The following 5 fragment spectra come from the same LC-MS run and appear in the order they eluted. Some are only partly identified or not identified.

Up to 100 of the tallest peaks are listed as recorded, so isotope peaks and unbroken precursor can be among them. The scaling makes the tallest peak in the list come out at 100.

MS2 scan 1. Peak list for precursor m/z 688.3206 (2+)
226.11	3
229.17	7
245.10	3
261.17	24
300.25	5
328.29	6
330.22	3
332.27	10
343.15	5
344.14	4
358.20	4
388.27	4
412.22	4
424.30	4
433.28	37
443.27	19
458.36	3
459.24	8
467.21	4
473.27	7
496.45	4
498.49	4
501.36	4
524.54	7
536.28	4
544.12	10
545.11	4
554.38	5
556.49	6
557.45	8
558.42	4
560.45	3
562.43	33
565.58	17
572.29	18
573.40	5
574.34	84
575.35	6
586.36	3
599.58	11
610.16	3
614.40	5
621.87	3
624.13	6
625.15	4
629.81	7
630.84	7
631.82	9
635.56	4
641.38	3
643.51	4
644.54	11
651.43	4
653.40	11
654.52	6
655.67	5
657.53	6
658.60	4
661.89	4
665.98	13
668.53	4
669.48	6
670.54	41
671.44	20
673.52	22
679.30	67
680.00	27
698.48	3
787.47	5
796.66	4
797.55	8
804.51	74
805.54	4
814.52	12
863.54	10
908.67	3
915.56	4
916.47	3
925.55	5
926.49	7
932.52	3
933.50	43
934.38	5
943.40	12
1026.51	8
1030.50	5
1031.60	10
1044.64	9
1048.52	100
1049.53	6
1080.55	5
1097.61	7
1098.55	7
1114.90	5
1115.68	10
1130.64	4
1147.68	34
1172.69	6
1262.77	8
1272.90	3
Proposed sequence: no confident match

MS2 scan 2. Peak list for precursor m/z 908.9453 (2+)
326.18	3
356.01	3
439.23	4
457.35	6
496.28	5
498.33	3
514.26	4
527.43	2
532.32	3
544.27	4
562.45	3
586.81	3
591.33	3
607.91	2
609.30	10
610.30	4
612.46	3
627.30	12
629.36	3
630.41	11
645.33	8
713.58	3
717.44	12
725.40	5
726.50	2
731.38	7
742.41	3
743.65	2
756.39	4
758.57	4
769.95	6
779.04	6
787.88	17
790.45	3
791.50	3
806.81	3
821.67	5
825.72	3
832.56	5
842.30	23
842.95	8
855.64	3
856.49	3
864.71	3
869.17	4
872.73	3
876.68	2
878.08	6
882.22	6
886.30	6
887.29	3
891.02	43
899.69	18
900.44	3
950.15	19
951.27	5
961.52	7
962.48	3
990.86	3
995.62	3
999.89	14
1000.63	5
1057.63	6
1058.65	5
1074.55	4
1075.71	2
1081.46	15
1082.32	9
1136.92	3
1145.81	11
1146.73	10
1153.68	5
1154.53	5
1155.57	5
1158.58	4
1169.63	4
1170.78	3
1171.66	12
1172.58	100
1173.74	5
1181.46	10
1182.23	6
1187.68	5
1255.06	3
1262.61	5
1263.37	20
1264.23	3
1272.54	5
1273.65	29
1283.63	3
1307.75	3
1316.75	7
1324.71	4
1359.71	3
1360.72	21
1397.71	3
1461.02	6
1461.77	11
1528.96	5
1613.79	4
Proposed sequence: LEITSTPNQ[Deamidated]DSPLSEGK
P(correct): 0.95
Fragment assignments: 1172.58 = y11, 1273.65 = y12, 1360.72 = y13, 787.88 = y15++, 627.30 = b6-H2O, 717.44 = y7, 630.41 = y6, 1461.77 = y14, 645.33 = b6, 961.52 = y9, 731.38 = y14++, 457.35 = b4, 1057.63 = y10-H2O, 1187.68 = b11, 1155.57 = y11-NH3, 1173.74 = y11 iso1, 1613.79 = b15, 544.27 = b5, 439.23 = b4-H2O, 1169.63 = b11-H2O, 856.49 = b8, 586.81 = y11++, 742.41 = b7, 1170.78 = b11-H2O iso1, 612.46 = y6-H2O, 1397.71 = b13, 962.48 = y9 iso1

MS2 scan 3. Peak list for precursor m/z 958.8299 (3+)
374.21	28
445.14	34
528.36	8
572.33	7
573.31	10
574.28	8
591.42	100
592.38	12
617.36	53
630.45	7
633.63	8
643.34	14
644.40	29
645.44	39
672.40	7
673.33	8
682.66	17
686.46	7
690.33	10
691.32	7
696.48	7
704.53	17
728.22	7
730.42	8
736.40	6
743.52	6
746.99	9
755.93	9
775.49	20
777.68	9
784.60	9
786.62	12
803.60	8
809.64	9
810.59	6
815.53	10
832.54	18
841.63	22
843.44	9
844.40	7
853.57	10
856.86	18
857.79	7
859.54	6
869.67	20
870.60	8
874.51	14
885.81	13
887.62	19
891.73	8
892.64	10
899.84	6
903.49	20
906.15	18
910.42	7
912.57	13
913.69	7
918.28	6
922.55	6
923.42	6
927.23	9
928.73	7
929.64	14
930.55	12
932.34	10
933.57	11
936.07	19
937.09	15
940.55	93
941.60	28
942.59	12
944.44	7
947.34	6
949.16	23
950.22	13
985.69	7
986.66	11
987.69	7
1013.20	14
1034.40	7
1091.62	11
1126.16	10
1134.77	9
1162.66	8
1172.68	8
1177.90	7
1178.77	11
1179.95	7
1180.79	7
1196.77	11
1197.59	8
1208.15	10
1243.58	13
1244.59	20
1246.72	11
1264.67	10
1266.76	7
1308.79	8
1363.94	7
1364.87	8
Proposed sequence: [Carbamidomethyl]-IISINPANKEEIIGYASTADQELAEK
P(correct): 0.50
Alternative assignments: IISINPANKE[Carbamidomethyl]EIIGYASTADQELAEK, probability 0.10; IISINPANKEE[Carbamidomethyl]IIGYASTADQELAEK, probability 0.10; IISINPANK[Carbamidomethyl]EEIIGYASTADQELAEK, probability 0.05; something else, probability 0.25
The site of the modification is ambiguous.
Fragment assignments (top candidate): 775.49 = b14++, 903.49 = y8, 869.67 = y16++, 936.07 = b17++, 832.54 = y7, 856.86 = b15++, 1013.20 = b19-H2O++, 986.66 = b18++, 1091.62 = y10, 1208.15 = b22++, 892.64 = b16++, 1264.67 = b23++, 1134.77 = b21-H2O++, 746.99 = b13++, 1364.87 = b25++, 1162.66 = y11, 572.33 = y5-NH3, 1266.76 = b11

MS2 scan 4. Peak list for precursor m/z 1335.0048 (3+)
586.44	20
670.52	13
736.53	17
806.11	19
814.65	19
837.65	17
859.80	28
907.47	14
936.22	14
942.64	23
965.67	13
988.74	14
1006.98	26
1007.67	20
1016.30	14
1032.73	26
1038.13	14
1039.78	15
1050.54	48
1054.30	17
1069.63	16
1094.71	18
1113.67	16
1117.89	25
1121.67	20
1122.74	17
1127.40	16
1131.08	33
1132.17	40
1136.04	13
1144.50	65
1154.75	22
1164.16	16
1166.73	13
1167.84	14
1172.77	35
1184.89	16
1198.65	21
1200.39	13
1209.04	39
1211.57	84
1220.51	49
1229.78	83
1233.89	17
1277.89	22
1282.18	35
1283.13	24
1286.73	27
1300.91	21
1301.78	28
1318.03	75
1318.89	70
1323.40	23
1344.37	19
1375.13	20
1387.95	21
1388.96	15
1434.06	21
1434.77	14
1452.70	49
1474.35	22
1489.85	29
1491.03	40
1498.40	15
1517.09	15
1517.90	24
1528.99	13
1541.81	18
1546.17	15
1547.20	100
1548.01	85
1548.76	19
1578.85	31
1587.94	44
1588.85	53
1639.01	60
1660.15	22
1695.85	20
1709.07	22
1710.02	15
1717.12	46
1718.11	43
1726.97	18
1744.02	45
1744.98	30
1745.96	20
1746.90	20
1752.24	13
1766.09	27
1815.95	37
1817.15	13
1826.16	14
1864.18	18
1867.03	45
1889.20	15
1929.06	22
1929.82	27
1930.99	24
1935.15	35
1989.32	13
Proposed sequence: SGTLTYEAVHQLSEAGVGQSTAVGIGGDPVN[Deamidated]GTNFIDVLK
P(correct): 0.55
Alternative assignments: SGTLTYEAVHQLSEAGVGQSTAVGIGGDPVNGTN[Deamidated]FIDVLK, probability 0.30; something else, probability 0.15
The site of the modification is ambiguous.
Fragment assignments (top candidate): 1547.20 = y15, 1548.01 = y15 iso1, 1318.03 = y12, 1318.89 = y12 iso1, 1144.50 = b23++, 1588.85 = b15 iso1, 1220.51 = y11 or b25-H2O++, 1717.12 = y17, 1744.02 = b17, 1587.94 = b15, 1718.11 = y17 iso1, 1209.04 = y25++, 1815.95 = y18, 1172.77 = b24++, 1744.98 = b17 iso1, 1489.85 = y14, 1709.07 = b35++, 1929.06 = b19 or b39++, 1660.15 = y16, 1387.95 = b13, 1300.91 = b12 or y12-NH3, 1121.67 = y10, 1726.97 = b17-NH3, 1094.71 = b22++, 1122.74 = y10 iso1, 1388.96 = b13 iso1, 988.74 = y9-H2O, 1038.13 = y21++, 1528.99 = y15-H2O, 1817.15 = y18 iso1

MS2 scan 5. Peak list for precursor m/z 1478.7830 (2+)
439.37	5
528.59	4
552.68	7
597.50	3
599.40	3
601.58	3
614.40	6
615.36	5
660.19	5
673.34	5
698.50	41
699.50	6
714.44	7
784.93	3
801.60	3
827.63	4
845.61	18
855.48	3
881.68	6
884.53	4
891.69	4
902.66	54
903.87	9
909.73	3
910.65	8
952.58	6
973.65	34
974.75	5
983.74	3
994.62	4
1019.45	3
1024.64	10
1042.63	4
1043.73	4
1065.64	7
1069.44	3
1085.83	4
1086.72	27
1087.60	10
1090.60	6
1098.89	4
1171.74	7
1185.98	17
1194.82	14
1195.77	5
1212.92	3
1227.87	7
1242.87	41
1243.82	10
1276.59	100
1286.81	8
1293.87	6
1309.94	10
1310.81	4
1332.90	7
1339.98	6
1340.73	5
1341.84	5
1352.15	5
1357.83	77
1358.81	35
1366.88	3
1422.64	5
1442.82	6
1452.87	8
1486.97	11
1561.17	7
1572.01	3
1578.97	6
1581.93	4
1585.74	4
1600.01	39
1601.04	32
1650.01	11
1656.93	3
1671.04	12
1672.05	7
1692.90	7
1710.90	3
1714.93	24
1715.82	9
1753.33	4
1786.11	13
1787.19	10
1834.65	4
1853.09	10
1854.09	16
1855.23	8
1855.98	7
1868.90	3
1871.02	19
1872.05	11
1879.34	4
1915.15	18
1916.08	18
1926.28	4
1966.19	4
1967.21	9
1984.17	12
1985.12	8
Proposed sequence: EYIPAVQAGLEDALEN[Deamidated]GVLAGFPLIDIK
P(correct): 0.95
Fragment assignments: 1276.59 = y25++, 1357.83 = y13 or b13, 902.66 = y8, 698.50 = y6, 1242.87 = y12, 1600.01 = y15, 973.65 = y9, 1601.04 = y15 iso1, 1086.72 = y10, 1714.93 = b16, 1871.02 = b18, 1916.08 = y18 iso1, 1915.15 = y18, 845.61 = y7, 1185.98 = y11, 1854.09 = b18-NH3, 1786.11 = y17, 1984.17 = b19, 1671.04 = y16, 1872.05 = b18 iso1, 1486.97 = y14, 1243.82 = y12 iso1, 1024.64 = b10-H2O, 1853.09 = b18-H2O, 1087.60 = y10 iso1, 1787.19 = y17 iso1, 1967.21 = b19-NH3, 1715.82 = b16 iso1, 1855.23 = b18-NH3 iso1, 1452.87 = b14-H2O, 1286.81 = b12, 1985.12 = b19 iso1, 1171.74 = b11, 1227.87 = y24++, 1672.05 = y16 iso1, 1332.90 = y26++, 699.50 = y6 iso1, 1442.82 = a14, 974.75 = y9 iso1, 673.34 = b6, 1966.19 = b19-H2O, 827.63 = y7-H2O, 1042.63 = b10, 855.48 = b8-NH3, 801.60 = b7, 601.58 = y5

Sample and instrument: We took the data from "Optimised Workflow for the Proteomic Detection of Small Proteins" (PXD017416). The sample was taken from Bacillus subtilis subsp. subtilis str. 168. Recorded for this sample: strain: 168 trp+; material: cells; extract: trypsin digest; method: LTQ Orbitrap Elite, CID. The enzyme used for digestion was trypsin. These are CID spectra. Low-resolution MS/MS; allow 0.5 m/z on fragment masses.